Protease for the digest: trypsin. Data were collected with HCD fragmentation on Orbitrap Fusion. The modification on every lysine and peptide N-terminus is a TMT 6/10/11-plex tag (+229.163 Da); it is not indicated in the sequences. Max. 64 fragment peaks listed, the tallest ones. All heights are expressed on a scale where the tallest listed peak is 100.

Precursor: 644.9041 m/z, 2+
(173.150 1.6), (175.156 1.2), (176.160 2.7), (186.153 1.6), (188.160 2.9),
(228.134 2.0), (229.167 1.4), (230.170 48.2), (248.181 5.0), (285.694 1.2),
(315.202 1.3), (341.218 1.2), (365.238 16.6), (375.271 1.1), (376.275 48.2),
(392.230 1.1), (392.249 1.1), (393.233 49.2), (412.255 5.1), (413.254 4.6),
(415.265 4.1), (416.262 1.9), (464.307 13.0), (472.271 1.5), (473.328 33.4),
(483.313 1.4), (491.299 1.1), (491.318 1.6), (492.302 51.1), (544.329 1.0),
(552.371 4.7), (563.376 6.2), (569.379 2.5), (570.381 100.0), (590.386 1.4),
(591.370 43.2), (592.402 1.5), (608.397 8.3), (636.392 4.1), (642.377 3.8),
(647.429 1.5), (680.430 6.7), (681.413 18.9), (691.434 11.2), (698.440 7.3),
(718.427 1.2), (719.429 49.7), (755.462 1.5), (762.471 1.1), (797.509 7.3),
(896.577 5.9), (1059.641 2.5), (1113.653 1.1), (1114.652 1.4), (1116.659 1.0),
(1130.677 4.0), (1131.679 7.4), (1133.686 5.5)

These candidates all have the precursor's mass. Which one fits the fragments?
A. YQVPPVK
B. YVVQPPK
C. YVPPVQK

Answer: B
Looking at matched b and y ions, we get 3 for A, 10 for B and 5 for C.

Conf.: near certain, 99%
Interpreted peaks: {"376.275": "y1", "473.328": "y2", "570.381": "y3", "698.440": "y4", "797.509": "y5", "896.577": "y6", "393.233": "b1", "492.302": "b2", "591.370": "b3", "719.429": "b4", "552.371": "y3-H2O", "680.430": "y4-H2O", "681.413": "y4-NH3", "365.238": "a1", "464.307": "a2", "563.376": "a3", "691.434": "a4", "636.392": "parent-NH3++", "228.134": "internal VQ", "230.170": "intact tag"}